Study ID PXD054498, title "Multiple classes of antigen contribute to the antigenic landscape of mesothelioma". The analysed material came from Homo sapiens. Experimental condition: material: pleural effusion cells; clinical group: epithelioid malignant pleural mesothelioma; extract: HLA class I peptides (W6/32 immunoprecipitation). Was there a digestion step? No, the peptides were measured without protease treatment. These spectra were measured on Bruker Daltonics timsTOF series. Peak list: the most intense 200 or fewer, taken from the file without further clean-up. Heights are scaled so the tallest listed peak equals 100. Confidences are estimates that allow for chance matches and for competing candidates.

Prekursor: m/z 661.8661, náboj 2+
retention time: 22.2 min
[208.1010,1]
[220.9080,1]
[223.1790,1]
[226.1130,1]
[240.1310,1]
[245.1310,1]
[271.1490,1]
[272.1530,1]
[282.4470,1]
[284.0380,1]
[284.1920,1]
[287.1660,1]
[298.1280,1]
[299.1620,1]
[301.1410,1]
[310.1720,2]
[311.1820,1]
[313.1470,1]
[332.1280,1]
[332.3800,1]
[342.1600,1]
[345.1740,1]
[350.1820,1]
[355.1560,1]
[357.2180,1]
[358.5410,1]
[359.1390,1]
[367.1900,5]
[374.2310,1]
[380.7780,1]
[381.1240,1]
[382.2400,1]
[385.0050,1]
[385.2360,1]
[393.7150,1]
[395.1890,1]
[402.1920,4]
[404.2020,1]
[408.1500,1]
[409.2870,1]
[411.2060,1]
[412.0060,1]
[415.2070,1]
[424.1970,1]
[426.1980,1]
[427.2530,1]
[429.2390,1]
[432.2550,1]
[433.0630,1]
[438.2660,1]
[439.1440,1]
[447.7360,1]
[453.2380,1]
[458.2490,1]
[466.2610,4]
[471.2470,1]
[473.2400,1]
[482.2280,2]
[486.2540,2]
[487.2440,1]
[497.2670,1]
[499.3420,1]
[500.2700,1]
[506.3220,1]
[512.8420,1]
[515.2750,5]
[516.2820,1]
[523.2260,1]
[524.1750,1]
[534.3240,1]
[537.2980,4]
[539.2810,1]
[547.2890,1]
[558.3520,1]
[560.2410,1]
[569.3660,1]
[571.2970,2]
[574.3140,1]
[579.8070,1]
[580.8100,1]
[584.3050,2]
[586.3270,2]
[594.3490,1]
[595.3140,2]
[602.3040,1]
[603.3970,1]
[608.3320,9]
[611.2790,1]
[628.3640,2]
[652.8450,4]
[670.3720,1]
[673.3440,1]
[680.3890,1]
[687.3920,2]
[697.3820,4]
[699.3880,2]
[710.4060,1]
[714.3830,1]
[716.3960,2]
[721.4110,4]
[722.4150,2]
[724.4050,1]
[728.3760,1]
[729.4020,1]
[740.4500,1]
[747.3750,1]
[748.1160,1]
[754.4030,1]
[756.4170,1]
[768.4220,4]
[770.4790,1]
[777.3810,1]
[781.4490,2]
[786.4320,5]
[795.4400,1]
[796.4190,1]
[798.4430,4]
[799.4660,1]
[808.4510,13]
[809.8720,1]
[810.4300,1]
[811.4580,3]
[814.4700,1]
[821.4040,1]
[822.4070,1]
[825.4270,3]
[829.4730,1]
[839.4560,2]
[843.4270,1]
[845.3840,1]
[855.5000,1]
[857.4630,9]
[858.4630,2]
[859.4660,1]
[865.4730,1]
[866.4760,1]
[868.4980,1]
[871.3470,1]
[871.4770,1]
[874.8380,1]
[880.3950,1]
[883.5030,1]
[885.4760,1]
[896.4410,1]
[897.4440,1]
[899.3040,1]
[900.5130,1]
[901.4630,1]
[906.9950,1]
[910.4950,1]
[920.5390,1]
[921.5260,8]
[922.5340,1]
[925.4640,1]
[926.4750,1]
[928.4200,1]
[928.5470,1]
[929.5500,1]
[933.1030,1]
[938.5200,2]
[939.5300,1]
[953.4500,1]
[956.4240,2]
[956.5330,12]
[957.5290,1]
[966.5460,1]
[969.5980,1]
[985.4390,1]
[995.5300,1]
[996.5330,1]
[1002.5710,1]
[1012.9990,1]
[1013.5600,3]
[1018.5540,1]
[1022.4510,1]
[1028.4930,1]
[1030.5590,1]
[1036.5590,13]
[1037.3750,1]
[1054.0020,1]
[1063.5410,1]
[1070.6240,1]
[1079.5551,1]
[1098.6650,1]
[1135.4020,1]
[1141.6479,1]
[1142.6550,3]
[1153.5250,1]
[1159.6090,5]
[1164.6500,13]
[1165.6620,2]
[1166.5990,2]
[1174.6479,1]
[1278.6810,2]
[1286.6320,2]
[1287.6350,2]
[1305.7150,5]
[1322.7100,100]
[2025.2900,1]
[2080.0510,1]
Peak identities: precursor = 1322.71 | y8 = 808.45 | y11 = 1164.65 | y10 = 1036.56 | b10 = 956.53 | b9 = 857.46 | y6 = 608.33 | y9 = 921.53 | b5 = 515.28 | y3 = 367.19 | b8 = 786.43 | y5 = 537.30 | y4 = 466.26 | b8-H2O = 768.42 | b4 = 402.19 | precursor-H2O++ = 652.85 | b7-H2O = 697.38 | y7 = 721.41 | b11 = 1013.56 | b10-H2O = 938.52 | y11 isotope = 1165.66 | b9 isotope = 858.46 | y2 = 310.17 | b6-H2O = 584.31 | y7 isotope = 722.42 | b9-H2O = 839.46 | b6 = 602.30 | b12 = 1141.65 | y11-NH3++ = 574.31 | b9 2nd isotope = 859.47 | b5-H2O = 497.27 | b10 isotope = 957.53 | y10-H2O = 1018.55 | internal TKDL = 458.25 | y9 isotope = 922.53 | b9++ = 429.24 | a9 = 829.47 | b11-H2O = 995.53 | b5 isotope = 516.28 | b10-H2O isotope = 939.53 | b8++ = 393.72 | internal LSIA = 385.24 | internal TKD = 345.17 | b3 = 287.17 | b11-H2O isotope = 996.53 | internal SIA = 272.15 | a10 = 928.55 | a10 isotope = 929.55
Peptide candidates:
1) GTKDLSIAAVGKY (confidence 0.99)
Modifications: none
Precursor mass error: -4.9 ppm
Share of listed intensity explained: 65%
Backbone bonds with an ion: 11 of 12
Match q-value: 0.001
Organism: Homo sapiens